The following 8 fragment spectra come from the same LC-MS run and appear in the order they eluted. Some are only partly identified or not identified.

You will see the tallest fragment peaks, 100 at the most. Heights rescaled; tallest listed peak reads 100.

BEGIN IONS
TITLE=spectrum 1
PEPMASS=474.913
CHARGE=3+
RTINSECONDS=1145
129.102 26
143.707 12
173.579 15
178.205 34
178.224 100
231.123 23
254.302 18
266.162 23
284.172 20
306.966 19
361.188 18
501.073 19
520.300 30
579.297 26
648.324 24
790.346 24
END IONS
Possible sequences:
1. KHHEEEIVHHK, 90%
Backbone bonds with an ion: 4 of 10
Organism: Homo sapiens
Precursor neutral mass: 1421.717 Da
Fragment assignments:
- y2, 284.17
- y4, 520.30
- b2, 266.16
- b6, 790.35
- y1-18, 129.10

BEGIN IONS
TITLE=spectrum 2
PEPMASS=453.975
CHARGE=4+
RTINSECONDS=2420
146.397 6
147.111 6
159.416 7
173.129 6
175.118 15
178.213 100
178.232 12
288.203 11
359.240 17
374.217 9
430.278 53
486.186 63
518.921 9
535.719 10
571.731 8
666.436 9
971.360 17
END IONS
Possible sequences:
1. SAHRDC[+57.0215]EDVAK[+114.0429]AALR, 90%
Backbone bonds with an ion: 6 of 14
Organism: Homo sapiens
Precursor neutral mass: 1811.871 Da
Fragment assignments:
- y1, 175.12
- y2, 288.20
- y3, 359.24
- y4, 430.28
- b8, 971.36
- b8^2, 486.19
- b9^2, 535.72

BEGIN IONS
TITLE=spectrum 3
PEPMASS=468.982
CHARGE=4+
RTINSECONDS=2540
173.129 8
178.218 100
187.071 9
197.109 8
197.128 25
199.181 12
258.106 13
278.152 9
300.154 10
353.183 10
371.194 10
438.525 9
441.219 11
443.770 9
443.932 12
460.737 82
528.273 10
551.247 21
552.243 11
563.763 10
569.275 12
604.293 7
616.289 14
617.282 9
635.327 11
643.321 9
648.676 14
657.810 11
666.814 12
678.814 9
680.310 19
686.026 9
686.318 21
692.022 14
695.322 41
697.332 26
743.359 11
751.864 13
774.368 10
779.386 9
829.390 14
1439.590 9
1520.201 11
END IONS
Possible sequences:
1. AGELIGTC[+57.0215]K[+114.0429]GHQC[+57.0215]SLK, 90%
Backbone bonds with an ion: 7 of 15
Organism: Homo sapiens
Precursor neutral mass: 1871.899 Da
Fragment assignments:
- y5, 635.33
- y7, 829.39
- y9^2, 616.29
- y10^2, 666.81
- y11^2, 695.32
- y12^2, 751.86
- b3, 258.11
- b4, 371.19
- y10-18^2, 657.81
- y11-18^2, 686.32
- y12-17^2, 743.36
- b4-18, 353.18
- int(GEL), 300.15

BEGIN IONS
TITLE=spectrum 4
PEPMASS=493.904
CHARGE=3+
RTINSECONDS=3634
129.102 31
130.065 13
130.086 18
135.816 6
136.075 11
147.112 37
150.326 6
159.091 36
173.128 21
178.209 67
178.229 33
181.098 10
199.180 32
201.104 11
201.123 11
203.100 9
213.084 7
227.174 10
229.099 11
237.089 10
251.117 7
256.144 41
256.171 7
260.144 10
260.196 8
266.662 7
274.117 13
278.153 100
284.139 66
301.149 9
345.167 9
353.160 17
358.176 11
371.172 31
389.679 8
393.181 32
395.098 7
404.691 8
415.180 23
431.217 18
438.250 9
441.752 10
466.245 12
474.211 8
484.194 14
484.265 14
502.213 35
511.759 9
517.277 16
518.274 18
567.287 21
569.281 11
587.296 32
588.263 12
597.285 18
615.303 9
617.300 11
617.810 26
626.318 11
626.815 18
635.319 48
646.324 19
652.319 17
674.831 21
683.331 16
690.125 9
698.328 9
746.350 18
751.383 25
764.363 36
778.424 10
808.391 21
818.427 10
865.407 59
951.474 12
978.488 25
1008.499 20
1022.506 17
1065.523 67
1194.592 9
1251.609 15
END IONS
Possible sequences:
1. MPWSITEK[+114.0429]DMK, 99%
Backbone bonds with an ion: 10 of 10
Organism: Homo sapiens
Precursor neutral mass: 1478.690 Da
Fragment assignments:
- y1, 147.11
- y2, 278.15
- y3, 393.18
- y4, 635.32
- y5, 764.36
- y6, 865.41
- y7, 978.49
- y8, 1065.52
- y9, 1251.61
- y10^2, 674.83
- b2, 229.10
- b3, 415.18
- b4, 502.21
- b5, 615.30
- y1-18, 129.10
- y1-17, 130.09
- y2-18, 260.14
- y4-18, 617.30
- y5-18, 746.35
- b4-18, 484.19
- b5-18, 597.29
- b6-18, 698.33
- a2, 201.10
- a5, 587.30
- int(SI-28), 173.13
- int(SI), 201.12
- int(PW-28), 256.14
- int(WS), 274.12
- int(PW), 284.14
- int(PWS-18), 353.16
- int(PWS), 371.17
- int(TEK[+114.0429]D), 588.26
- Imm-W, 159.09

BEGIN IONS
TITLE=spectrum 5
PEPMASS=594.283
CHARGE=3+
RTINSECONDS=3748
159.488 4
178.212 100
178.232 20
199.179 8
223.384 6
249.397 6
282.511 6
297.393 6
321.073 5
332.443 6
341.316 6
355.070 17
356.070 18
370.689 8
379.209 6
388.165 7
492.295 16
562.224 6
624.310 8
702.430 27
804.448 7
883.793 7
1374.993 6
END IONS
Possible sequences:
1. C[+57.0215]NIC[+57.0215]K[+114.0429]EC[+57.0215]PIIGFR, 90%
Backbone bonds with an ion: 4 of 12
Organism: Homo sapiens
Precursor neutral mass: 1779.827 Da
Fragment assignments:
- y3, 379.21
- y4, 492.30
- y6, 702.43
- b3, 388.17

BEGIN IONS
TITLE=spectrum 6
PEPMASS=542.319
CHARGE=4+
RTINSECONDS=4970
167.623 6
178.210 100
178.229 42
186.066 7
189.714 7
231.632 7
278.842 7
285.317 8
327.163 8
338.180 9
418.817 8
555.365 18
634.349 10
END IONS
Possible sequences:
1. KLALVFNIPLHQINQVYR, 60%
Precursor neutral mass: 2165.247 Da
Fragment assignments:
- y2, 338.18
- y10^2, 634.35
- b10^2, 555.37

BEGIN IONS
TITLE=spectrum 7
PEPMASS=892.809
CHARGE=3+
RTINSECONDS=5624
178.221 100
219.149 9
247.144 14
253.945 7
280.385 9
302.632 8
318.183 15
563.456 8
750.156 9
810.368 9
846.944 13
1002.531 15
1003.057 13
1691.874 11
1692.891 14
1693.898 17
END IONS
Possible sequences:
1. VFAIQDPTLPLTSYK[+114.0429]QELEELK, 55%
2. VFAIQDPTLPLTSYKQELEELK[+114.0429], 5%
Localization is not certain.
Precursor neutral mass: 2675.405 Da
Fragment assignments (first sequence):
- y13, 1691.87
- b2, 247.14
- b3, 318.18
- a2, 219.15
- y13 isotope, 1692.89
- y13 2nd isotope, 1693.90

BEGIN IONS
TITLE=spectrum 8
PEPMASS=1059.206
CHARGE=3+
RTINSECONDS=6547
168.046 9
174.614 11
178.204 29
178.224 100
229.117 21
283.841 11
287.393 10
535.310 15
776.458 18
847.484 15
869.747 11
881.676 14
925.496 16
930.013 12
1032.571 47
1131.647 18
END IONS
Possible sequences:
1. DLLEEDELLEQK[+114.0429]FQEAVGQAGAISITSK, 60%
Precursor neutral mass: 3174.596 Da
Fragment assignments:
- y5, 535.31
- y8, 776.46
- y9, 847.48
- y11, 1032.57
- y12, 1131.65
- b2, 229.12

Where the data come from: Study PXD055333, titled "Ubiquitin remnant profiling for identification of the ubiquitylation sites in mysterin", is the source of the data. Sample source (organism): Homo sapiens. Conditions of this sample: strain: HEK293T; material: cells; genotype: mysterin wild type overexpression; extract: K-ε-GG ubiquitin remnant peptide enrichment. The enzyme used for digestion was trypsin. Fragmentation: HCD; instrument: Orbitrap Fusion Lumos.